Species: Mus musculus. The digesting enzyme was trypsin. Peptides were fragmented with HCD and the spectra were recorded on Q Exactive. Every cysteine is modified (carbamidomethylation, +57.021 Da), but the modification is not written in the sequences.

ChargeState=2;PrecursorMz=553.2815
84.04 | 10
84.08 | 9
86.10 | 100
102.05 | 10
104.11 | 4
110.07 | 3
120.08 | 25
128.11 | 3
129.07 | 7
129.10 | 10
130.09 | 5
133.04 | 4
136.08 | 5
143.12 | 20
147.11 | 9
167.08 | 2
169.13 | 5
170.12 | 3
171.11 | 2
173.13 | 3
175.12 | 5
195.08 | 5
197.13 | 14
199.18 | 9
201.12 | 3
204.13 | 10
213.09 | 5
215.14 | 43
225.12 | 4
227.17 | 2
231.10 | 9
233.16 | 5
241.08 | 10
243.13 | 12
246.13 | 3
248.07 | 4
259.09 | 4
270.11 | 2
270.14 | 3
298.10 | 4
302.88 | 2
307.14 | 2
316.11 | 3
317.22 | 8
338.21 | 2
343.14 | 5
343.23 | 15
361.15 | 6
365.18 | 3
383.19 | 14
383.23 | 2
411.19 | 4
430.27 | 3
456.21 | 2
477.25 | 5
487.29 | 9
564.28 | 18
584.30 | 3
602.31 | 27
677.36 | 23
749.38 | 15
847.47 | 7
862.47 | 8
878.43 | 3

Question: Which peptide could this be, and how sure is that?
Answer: EEGILSCIGK
Estimated confidence: high, 99%
Not ruled out: none found

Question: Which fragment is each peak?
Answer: y1 +K (147.11), y2 +G (204.13), y3 +I (317.22), y4 +C (477.25), y5 +S (564.28), y6 +L (677.36), y8 +GI (847.47), b2 +EE (259.09), b3 +G (316.11), y1-H2O (129.10), y1-NH3 (130.09), b2-H2O (241.08), b3-H2O (298.10), b4-H2O (411.19), a1 (102.05), a2 (231.10), internal LSC-H2O (343.14), internal LSC (361.15), E-H2O immonium (84.04), K-NH3 immonium (84.08), L/I immonium (86.10), C(cam) immonium (133.04)

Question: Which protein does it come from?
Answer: Titin (Ttn, A2ASS6), residues 34892 to 34901.

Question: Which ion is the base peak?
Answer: The peak at m/z 86.10 comes from L/I immonium, that is, the immonium ion of leucine or isoleucine.

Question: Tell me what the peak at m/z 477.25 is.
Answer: Peak m/z 477.25 -> y4: the last 4 residues (CIGK), charge 1+.

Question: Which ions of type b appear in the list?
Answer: b2 and b3.